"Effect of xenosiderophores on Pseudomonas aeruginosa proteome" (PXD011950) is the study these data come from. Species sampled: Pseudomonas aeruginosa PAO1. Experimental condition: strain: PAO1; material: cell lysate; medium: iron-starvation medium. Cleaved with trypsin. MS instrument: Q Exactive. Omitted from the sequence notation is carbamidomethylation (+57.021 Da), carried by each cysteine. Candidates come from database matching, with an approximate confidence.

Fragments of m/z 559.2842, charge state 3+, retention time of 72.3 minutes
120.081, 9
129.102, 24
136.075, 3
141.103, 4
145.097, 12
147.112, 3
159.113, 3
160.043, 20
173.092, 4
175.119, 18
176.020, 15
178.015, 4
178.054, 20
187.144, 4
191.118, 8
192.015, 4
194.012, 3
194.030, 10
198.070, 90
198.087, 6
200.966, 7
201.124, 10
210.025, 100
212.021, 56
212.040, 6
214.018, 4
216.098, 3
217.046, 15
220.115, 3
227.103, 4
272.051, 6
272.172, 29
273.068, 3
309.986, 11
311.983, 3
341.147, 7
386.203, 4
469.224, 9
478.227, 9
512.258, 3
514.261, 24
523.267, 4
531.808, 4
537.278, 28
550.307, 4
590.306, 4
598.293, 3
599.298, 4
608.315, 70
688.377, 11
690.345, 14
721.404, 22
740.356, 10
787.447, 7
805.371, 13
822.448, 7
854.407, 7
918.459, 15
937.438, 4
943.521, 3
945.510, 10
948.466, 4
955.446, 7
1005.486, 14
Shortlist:
  GAKGEAPENTLASFQR (90%)
Modifications: none
Molecular formula: C71H114N22O25
Calculated mass: 1674.8325 Da
Share of listed intensity explained: 28%
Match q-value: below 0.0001
Source protein: Probable phosphodiesterase (PA2990, Q9HZL4)
Taxon: Pseudomonas aeruginosa
Observed mass: 1674.831 Da
Residues whose order the peaks leave open: G1-A6, P7-E8, S13-Q15
Peak identities:
| m/z | ion |
|---|---|
| 120.081 | b3-H2O²⁺ |
| 175.119 | y1 |
| 341.147 | int PEN |
| 386.203 | int AKGE |
| 469.224 | b10-H2O²⁺ |
| 478.227 | b10²⁺ |
| 514.261 | b6 |
| 537.278 | y4 |
| 590.306 | y5-H2O |
| 608.315 | y5 |
| 721.404 | y6 |
| 740.356 | b8 |
| 822.448 | y7 |
| 854.407 | b9 |
| 937.438 | b10-H2O |
| 955.446 | b10 |